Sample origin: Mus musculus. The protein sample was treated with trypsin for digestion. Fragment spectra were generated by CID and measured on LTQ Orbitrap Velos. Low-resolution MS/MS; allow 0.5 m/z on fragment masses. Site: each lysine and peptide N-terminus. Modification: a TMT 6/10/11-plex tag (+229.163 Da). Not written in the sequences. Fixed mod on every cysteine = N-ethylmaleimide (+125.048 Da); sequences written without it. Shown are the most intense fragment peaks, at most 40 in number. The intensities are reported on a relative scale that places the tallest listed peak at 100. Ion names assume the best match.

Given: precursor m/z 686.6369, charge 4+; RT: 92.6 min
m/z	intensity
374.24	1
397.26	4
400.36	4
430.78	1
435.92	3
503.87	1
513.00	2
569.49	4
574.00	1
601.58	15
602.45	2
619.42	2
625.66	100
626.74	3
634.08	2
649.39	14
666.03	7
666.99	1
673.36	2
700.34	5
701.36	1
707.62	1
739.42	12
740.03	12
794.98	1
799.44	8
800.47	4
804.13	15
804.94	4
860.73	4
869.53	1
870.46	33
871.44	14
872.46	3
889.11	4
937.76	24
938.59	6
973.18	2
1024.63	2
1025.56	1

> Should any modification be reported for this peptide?
No.

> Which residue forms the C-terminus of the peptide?
It is lysine (K).

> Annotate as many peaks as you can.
{"601.58": "y8(2+)", "666.03": "y9(2+)", "739.42": "y10(2+)", "804.13": "y11(2+)", "889.11": "y13(2+)", "937.76": "y14(2+)", "625.66": "y14(3+)", "649.39": "y15(3+)", "700.34": "b4", "799.44": "b5", "870.46": "b6", "634.08": "b10(2+)", "701.36": "b4 iso1", "800.47": "b5 iso1", "871.44": "b6 iso1"}

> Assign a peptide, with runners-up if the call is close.
IEPMVAPGIEFEPMLIPHHK (prob. 99%)

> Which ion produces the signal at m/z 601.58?
The peak at m/z 601.58 belongs to y8(2+), i.e. the last 8 residues (PMLIPHHK), charge 2+.

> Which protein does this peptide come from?
Triacylglycerol hydrolase DDHD2 (Ddhd2, Q80Y98), residues 536 to 555.